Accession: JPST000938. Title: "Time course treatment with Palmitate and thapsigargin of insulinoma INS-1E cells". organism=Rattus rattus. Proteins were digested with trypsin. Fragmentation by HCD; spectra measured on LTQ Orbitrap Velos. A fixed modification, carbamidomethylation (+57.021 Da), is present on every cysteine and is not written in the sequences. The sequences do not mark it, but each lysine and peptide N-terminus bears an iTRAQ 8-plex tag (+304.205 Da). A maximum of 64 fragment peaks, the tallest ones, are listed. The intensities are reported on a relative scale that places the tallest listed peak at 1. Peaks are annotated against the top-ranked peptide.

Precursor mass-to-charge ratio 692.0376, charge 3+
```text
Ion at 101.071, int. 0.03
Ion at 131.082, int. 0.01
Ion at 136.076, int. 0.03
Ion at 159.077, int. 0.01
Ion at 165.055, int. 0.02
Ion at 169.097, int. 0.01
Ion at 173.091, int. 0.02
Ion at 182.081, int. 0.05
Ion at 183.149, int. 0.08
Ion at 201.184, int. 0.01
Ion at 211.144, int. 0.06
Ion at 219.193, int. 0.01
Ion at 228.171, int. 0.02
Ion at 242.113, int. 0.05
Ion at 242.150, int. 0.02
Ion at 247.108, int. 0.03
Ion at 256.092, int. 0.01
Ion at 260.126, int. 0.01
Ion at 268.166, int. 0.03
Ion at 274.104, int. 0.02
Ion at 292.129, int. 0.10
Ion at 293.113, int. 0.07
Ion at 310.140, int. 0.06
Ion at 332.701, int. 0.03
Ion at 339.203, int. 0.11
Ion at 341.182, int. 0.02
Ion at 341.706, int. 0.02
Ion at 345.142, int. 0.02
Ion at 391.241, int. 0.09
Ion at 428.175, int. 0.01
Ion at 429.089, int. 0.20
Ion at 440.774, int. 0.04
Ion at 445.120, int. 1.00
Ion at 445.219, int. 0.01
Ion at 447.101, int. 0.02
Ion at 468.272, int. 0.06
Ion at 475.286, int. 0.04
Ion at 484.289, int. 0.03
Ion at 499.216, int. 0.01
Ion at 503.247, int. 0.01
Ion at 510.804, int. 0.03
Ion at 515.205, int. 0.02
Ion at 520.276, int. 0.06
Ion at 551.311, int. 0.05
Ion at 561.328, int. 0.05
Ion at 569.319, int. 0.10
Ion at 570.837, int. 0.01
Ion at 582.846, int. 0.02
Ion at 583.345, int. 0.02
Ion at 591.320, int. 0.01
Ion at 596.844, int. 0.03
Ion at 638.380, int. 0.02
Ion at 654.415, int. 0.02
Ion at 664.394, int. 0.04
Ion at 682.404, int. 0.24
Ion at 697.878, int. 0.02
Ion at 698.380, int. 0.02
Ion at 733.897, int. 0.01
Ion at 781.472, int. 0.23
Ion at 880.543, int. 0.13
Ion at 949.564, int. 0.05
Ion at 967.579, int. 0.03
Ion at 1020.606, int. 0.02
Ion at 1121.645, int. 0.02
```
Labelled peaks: 101.071 imm. Q, 136.076 imm. Y, 182.081 y1, 242.113 internal SAT-H2O, 256.092 internal ASD-H2O, 260.126 internal SAT, 274.104 internal ASD, 292.129 y2-H2O, 293.113 y2-NH3, 310.140 y2, 339.203 internal PLQ, 345.142 internal ASDA, 468.272 b1, 503.247 y4-NH3, 520.276 y4, 551.311 b2-H2O, 569.319 b2, 591.320 y5, 654.415 a3, 664.394 b3-H2O, 682.404 b3, 781.472 b4, 880.543 b5, 949.564 b6-H2O, 967.579 b6, 1020.606 b7-H2O, 1121.645 b8-H2O
Interpretation: YTIVVSATASDAAPLQY
Match confidence: very high
Modified residues: only the fixed ones; Chemical formula: C87[13C]7H148N21[15N]O30; Backbone bonds with an ion: 10 of 16